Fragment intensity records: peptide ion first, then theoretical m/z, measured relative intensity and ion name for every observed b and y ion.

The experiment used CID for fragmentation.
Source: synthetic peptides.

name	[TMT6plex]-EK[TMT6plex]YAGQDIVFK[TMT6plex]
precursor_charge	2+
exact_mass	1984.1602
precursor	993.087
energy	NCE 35
mz	Abundance (%)	assignment
1250.678	100.0	b7
735.497	86.0	y4
523.344	45.0	y2
813.985	44.0	y10++
1462.831	38.0	b9
625.843	29.0	b7++
1609.899	26.0	b10
1363.762	25.0	b8
622.413	24.0	y3
376.276	21.0	y1
879.534	20.0	b3
1269.704	19.0	y9
731.919	18.0	b9++
950.571	18.0	b4
1035.604	17.0	y7
1106.641	17.0	y8
716.471	15.0	b2
682.385	13.0	b8++
805.453	11.0	b10++
850.524	11.0	y5
1135.651	9.0	b6
1626.962	8.0	y10
359.213	4.0	b1
1007.593	4.0	b5
978.582	2.0	y6

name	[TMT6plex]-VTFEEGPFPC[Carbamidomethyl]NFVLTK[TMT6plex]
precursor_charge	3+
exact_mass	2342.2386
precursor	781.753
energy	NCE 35
mz	Abundance (%)	assignment
1136.583	100.0	b8
590.407	98.0	y3
604.339	80.0	y8++
477.323	56.0	y2
689.476	48.0	y4
376.276	44.0	y1
726.400	22.0	y10++
835.440	20.0	b5
892.461	20.0	b6
754.910	18.0	y11++
1207.671	18.0	y8
836.544	16.0	y5
706.397	12.0	b4
819.432	12.0	y12++
475.797	6.0	y6++
555.813	6.0	y7++
577.355	6.0	b3
950.587	6.0	y6
677.873	4.0	y9++
883.953	4.0	y13++
957.487	4.0	y14++
1008.011	4.0	y15++
1393.666	4.0	b10
329.239	2.0	b1
430.286	2.0	b2
1110.618	2.0	y7

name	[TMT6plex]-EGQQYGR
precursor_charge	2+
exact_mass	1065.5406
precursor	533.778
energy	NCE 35
mz	Abundance (%)	assignment
672.351	100.0	b4
708.342	86.0	y6
835.415	58.0	b5
892.436	54.0	b6
359.213	38.0	b1
544.293	35.0	b3
395.204	20.0	y3
175.119	15.0	y1
416.234	14.0	b2
523.262	9.0	y4
651.321	6.0	y5
232.140	5.0	y2

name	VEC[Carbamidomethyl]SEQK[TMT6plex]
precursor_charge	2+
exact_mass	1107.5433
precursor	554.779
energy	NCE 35
mz	Abundance (%)	assignment
440.723	100.0	y5++
504.334	65.0	y2
376.276	49.0	y1
720.409	32.0	y4
605.224	27.0	b5
633.377	22.0	y3
880.440	22.0	y5
389.149	20.0	b3
505.245	20.0	y6++
733.282	20.0	b6
229.118	7.0	b2
476.181	7.0	b4

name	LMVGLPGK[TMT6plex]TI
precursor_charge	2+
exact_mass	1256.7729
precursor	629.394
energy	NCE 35
mz	Abundance (%)	assignment
744.482	100.0	y5
514.306	47.0	b5
507.331	29.0	y8++
563.846	19.0	b9++
513.323	14.0	b8++
372.744	13.0	y5++
572.852	12.0	y9++
914.587	12.0	y7
611.359	9.0	b6
401.222	7.0	b4
245.132	3.0	b2
344.200	3.0	b3
429.287	3.0	y6++
457.797	3.0	y7++
857.566	3.0	y6
647.429	2.0	y4
1013.656	2.0	y8
590.407	1.0	y3
668.380	1.0	b7

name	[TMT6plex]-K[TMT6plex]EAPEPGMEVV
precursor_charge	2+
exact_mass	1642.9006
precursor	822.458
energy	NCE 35
mz	Abundance (%)	assignment
714.384	100.0	b9++
763.918	70.0	b10++
1013.603	61.0	b5
649.863	32.0	b8++
631.312	25.0	y6
787.508	24.0	b3
507.305	23.0	b5++
716.471	20.0	b2
584.342	19.0	b7++
555.832	6.0	b6++
587.428	6.0	b1
857.407	5.0	y8
928.444	5.0	y9
760.355	3.0	y7
1298.718	3.0	b8
884.561	2.0	b4
1167.677	2.0	b7
1427.760	2.0	b9
534.259	1.0	y5

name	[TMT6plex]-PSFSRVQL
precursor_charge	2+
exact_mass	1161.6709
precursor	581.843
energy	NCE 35
mz	Abundance (%)	assignment
516.295	100.0	b7++
402.732	81.8	b5++
561.323	63.6	b3
452.266	27.3	b6++
836.462	27.3	y7
414.255	18.2	b2
515.330	18.2	y4
602.362	18.2	y5
648.355	18.2	b4
749.430	18.2	y6